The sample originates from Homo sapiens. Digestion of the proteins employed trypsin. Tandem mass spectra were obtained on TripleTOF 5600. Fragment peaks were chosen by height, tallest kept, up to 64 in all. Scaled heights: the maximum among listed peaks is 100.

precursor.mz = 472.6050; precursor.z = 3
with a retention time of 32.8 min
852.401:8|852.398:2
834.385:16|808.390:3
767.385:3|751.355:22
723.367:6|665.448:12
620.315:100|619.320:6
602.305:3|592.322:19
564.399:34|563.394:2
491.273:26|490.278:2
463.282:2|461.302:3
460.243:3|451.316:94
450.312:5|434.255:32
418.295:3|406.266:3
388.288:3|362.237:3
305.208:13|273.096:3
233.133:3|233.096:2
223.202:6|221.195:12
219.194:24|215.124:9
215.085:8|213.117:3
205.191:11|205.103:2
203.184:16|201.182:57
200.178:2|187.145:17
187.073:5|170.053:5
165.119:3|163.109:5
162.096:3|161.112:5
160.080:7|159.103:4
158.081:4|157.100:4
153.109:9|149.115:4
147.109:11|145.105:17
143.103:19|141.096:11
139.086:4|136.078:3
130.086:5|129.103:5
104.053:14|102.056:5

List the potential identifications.
[+304.2054]-EGEMTLK[+304.2054], very high

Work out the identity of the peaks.
- 102.056: imm(E)
- 104.053: imm(M)
- 215.085: int(MT-H2O)
- 233.096: int(MT)
- 305.208: cleaved tag
- 434.255: b1
- 451.316: y1
- 463.282: a2
- 491.273: b2
- 564.399: y2
- 592.322: a3
- 602.305: b3-H2O
- 620.315: b3
- 665.448: y3
- 751.355: b4
- 834.385: b5-H2O
- 852.401: b5

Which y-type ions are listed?
y1, y2 and y3.